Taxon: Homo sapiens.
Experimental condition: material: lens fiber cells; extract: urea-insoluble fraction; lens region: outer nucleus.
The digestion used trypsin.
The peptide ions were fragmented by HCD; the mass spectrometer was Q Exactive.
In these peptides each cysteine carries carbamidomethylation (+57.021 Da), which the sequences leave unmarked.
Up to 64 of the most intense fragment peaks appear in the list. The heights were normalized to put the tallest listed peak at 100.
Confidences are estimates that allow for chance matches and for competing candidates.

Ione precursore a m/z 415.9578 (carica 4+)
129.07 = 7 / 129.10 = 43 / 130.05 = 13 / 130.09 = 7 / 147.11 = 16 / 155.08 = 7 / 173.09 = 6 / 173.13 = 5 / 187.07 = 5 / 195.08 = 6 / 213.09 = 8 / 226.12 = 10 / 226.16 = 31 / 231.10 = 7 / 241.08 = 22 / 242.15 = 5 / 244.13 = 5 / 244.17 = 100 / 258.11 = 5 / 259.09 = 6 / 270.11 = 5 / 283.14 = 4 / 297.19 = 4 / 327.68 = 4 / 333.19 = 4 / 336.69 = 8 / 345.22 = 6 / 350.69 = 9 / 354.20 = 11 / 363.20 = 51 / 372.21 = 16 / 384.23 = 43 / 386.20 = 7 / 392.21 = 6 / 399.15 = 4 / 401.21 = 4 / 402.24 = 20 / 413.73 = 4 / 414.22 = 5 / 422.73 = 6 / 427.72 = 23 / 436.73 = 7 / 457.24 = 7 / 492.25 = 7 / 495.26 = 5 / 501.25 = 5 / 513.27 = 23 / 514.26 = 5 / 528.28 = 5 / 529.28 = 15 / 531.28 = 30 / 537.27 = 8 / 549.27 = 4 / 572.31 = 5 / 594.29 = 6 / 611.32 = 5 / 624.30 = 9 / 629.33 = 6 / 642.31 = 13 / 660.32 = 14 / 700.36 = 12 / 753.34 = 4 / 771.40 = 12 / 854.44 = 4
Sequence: DKKAEGAATEEEGTPK, 99%
PTMs: none | Calculated monoisotopic mass: 1659.7952 Da | Share of listed intensity explained: 68% | Backbone bonds with an ion: 12 of 15 | From protein: Brain acid soluble protein 1 (BASP1, P80723) | Taxon: Homo sapiens | Residues the ladder does not order: D1-K2, K3-E5
Interpreted peaks:
m/z 147.11: y1
m/z 244.17: y2
m/z 345.22: y3
m/z 402.24: y4
m/z 531.28: y5
m/z 660.32: y6
m/z 244.13: b2
m/z 572.31: b5
m/z 629.33: b6
m/z 700.36: b7
m/z 350.69: b7++
m/z 771.40: b8
m/z 436.73: b9++
m/z 501.25: b10++
m/z 129.10: y1-H2O
m/z 130.09: y1-NH3
m/z 226.16: y2-H2O
m/z 384.23: y4-H2O
m/z 513.27: y5-H2O
m/z 642.31: y6-H2O
m/z 226.12: b2-H2O
m/z 611.32: b6-H2O
m/z 854.44: b9-H2O
m/z 427.72: b9-H2O++
m/z 492.25: b10-H2O++
m/z 129.07: int. GA
m/z 155.08: int. AT-H2O
m/z 173.09: int. AT
m/z 187.07: int. EG
m/z 213.09: int. TE-H2O
m/z 231.10: int. TE
m/z 241.08: int. EE-H2O
m/z 258.11: int. AEG
m/z 259.09: int. EE